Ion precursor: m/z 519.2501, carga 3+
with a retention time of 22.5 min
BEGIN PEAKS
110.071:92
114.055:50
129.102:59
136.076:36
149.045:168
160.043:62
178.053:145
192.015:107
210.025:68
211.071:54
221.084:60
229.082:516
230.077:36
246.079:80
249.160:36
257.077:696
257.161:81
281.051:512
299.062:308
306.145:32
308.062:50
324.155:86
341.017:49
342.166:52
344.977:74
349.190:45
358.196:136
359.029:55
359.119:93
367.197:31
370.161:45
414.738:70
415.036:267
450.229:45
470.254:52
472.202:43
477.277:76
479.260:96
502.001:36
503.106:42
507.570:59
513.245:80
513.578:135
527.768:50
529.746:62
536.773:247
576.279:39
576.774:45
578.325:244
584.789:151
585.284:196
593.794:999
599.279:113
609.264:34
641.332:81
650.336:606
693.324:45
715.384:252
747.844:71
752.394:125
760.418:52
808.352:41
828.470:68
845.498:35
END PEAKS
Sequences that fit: {"(+26.02)-DDINDEIHTSSRK": "fair"}
Measured neutral mass: 1554.728 Da
Peak identities: Imm-H (110.071), a1 (114.055), y1-H2O (129.102), a2 (229.082), internal ND (230.077), b2 (257.077), a3 (342.166), y6-H2O++ (349.190), y6++ (358.196), internal NDE (359.119), b3 (370.161), y7++ (414.738), y8-H2O++ (470.254), internal INDE (472.202), y4 (477.277), y8++ (479.260), prec-H2O+++ (513.245), prec-NH3+++ (513.578), y9-H2O++ (527.768), y9++ (536.773), y5 (578.325), y10-H2O++ (584.789), y10-NH3++ (585.284), y10++ (593.794), y11-H2O++ (641.332), y11++ (650.336), y6 (715.384), y7 (828.470)

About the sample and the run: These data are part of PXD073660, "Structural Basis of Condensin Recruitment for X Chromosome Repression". The sample originates from Caenorhabditis elegans. Sample conditions: treatment: BS3 cross-linking; dose: 0.5 mM BS3; extract: in-gel trypsin digest of cross-linked bands. The digestion used trypsin. MS used: Orbitrap Ascend.